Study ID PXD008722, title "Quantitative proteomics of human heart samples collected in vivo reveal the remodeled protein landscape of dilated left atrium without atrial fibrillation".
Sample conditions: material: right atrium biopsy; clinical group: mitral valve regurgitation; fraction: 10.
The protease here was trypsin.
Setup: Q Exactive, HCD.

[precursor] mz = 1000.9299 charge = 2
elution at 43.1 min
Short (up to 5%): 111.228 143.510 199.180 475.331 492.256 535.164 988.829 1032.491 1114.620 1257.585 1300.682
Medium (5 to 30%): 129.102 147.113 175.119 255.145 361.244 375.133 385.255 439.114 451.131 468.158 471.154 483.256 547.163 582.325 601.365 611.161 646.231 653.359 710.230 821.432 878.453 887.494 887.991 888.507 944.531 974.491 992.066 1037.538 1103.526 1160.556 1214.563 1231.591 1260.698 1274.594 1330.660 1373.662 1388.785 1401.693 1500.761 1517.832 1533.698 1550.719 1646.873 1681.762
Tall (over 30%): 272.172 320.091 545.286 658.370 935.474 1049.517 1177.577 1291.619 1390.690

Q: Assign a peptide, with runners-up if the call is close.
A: GDM[Oxidation]MC[Carbamidomethyl]VNQNGGYLC[Carbamidomethyl]IPR
Confidence in the match: confident, 99%

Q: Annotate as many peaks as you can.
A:
175.119  y1+
255.145  y2-NH3+
272.172  y2+
320.091  b3+
385.255  y3+
439.114  int. M[Oxidation]MC[Carbamidomethyl]
451.131  b4+
545.286  y4+
547.163  b5-CH4SO+
611.161  b5+
646.231  b6-CH4SO+
658.370  y5+
710.230  b6+
821.432  y6+
878.453  y7+
935.474  y8+
1032.491  y9-NH3+
1049.517  y9+
1160.556  y10-NH3+
1177.577  y10+
1274.594  y11-NH3+
1291.619  y11+
1373.662  y12-NH3+
1390.690  y12+
1533.698  y13-NH3+
1550.719  y13+
1681.762  y14+